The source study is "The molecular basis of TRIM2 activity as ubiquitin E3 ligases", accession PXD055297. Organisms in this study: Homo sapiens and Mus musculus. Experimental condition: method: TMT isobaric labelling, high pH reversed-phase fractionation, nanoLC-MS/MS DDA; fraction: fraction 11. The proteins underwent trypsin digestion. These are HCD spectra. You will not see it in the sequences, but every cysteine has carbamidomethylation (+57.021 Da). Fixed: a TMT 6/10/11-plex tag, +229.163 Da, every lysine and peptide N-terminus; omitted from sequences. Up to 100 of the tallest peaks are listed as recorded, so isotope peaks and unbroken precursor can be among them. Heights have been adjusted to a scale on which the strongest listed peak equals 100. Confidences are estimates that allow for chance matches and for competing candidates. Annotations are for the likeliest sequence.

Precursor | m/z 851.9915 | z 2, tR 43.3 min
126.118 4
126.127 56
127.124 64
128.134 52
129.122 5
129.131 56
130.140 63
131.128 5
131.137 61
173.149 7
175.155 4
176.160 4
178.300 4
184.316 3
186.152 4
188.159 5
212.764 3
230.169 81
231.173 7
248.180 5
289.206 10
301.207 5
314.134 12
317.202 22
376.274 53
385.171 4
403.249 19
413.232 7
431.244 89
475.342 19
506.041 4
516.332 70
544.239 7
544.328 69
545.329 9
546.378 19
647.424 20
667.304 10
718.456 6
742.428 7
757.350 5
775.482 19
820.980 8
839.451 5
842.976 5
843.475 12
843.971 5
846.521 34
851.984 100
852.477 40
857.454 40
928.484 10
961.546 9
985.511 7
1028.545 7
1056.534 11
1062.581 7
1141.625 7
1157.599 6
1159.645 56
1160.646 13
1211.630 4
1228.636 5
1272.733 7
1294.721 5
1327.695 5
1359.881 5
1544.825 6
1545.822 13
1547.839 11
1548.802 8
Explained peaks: {"126.118": "reporter ion", "126.127": "reporter ion", "127.124": "reporter ion", "128.134": "reporter ion", "129.131": "reporter ion", "130.140": "reporter ion", "131.137": "reporter ion", "230.169": "intact tag", "231.173": "intact tag 13C", "289.206": "a1+", "314.134": "int PTD", "317.202": "b1+", "376.274": "y1+", "385.171": "int PTDA", "403.249": "a2+", "413.232": "b2-H2O+", "431.244": "b2+", "475.342": "y2+", "516.332": "a3+", "544.328": "b3+", "545.329": "b3+ 13C", "546.378": "y3+", "647.424": "y4+", "718.456": "y5+", "742.428": "b5+", "775.482": "y6+", "839.451": "b6-H2O+", "842.976": "precursor-H2O++", "843.475": "precursor-NH3++", "843.971": "precursor-NH3++ 13C", "846.521": "y7+", "851.984": "precursor++", "857.454": "b6+", "928.484": "b7+", "961.546": "y8+", "985.511": "b8+", "1056.534": "b9+", "1062.581": "y9+", "1141.625": "y10-H2O+", "1157.599": "b10+", "1159.645": "y10+", "1160.646": "y10+ 13C", "1228.636": "b11+", "1272.733": "y11+", "1327.695": "b12+"}
Assignment: SNLPTDAGATAVK
ID confidence: 99%
Elemental formula: C68[13C]8H129N17[15N]2O24
Error: +1.0 ppm
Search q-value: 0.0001